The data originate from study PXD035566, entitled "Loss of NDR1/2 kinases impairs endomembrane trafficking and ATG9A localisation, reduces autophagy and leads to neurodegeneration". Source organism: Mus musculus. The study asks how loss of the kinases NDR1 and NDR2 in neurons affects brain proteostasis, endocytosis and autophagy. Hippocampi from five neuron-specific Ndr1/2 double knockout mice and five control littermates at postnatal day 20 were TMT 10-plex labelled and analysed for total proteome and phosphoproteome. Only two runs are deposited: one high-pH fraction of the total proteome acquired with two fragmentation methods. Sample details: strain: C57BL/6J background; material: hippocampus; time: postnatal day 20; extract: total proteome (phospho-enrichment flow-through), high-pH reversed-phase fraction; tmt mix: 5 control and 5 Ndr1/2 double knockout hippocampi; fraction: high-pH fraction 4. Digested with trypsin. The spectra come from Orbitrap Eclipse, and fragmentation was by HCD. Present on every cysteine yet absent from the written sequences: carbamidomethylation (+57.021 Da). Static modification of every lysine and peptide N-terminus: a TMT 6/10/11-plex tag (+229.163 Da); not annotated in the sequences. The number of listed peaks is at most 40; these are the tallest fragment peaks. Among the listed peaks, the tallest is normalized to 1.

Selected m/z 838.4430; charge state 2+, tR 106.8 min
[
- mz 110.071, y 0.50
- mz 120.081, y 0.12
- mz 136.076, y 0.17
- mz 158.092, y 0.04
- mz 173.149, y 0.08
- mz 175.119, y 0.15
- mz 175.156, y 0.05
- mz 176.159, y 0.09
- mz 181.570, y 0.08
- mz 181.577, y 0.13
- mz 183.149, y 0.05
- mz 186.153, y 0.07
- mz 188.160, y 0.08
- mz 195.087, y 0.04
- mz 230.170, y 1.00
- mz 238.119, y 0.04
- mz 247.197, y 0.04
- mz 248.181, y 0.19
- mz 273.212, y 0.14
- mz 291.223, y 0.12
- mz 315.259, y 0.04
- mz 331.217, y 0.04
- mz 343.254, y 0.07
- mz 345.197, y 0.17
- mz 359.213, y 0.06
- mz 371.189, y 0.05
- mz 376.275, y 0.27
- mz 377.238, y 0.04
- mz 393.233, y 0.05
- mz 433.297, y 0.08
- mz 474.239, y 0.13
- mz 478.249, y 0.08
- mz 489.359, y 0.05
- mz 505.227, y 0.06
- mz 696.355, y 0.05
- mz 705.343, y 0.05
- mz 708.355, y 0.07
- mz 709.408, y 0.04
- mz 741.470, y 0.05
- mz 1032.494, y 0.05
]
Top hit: N[+0.9840]CISYVFEGK [very high, 99%]
Mods: deamidation on N1; Monoisotopic mass: 1674.8693 Da; Error: +1.3 ppm; Matched intensity: 42%; Bonds covered: 6 of 9; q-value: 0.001; Source protein: Myotubularin-related protein 5 (Sbf1, Q6ZPE2)
Matched peaks: 120.08 F immonium, 136.08 Y immonium, 230.17 tag ion, 345.20 b1, 376.28 y1, 433.30 y2, 505.23 b2, 705.34 b4, 709.41 y4